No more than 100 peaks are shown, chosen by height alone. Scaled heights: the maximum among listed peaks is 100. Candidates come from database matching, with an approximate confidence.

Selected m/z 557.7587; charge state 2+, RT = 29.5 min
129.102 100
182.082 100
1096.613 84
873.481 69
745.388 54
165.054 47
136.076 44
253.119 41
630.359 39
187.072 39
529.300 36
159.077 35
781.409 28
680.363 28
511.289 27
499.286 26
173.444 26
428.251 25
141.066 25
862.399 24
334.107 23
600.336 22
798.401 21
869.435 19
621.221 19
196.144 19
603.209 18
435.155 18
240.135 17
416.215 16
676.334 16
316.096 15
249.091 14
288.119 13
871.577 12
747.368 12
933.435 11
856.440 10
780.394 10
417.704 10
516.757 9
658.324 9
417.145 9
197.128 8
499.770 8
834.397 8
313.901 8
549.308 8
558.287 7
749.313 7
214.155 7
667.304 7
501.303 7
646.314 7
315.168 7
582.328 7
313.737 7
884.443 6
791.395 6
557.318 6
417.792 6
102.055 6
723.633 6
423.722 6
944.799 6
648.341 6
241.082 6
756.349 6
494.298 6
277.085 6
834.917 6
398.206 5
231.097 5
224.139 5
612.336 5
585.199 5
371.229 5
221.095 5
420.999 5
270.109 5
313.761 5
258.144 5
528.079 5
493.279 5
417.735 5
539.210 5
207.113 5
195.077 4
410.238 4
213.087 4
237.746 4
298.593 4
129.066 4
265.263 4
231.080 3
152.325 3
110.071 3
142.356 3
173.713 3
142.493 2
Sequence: GEM[+15.9949]TGEKIAY (near certain)
Formula: C47H75N11O18S
Error: +1.5 ppm
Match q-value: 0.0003
Protein: Histone-lysine N-methyltransferase SETD7 (SETD7, Q8WTS6)
Protein positions: 137-146
Annotation: 182.08 is y(1), 136.08 is immonium Y, 253.12 is y(2), 187.07 is b(2), 159.08 is a(2), 781.41 is y(7), 680.36 is y(6), 428.25 is internal GEKI, 862.40 is b(8), 334.11 is b(3), 798.40 is b(8)-CH4SO, 869.44 is b(9)-CH4SO, 621.22 is b(6), 603.21 is b(6)-H2O, 435.16 is b(4), 416.22 is internal TGEK, 316.10 is b(3)-H2O, 288.12 is internal TGE, 933.44 is b(9), 417.15 is b(4)-H2O, 749.31 is b(7), 315.17 is internal GEK, 102.06 is immonium E, 494.30 is y(4), 371.23 is internal EKI, 270.11 is b(3)-CH4SO

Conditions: In terms of species, the sample is from Homo sapiens. No protease was used to prepare these peptides. Mass spectrometer: Orbitrap Fusion.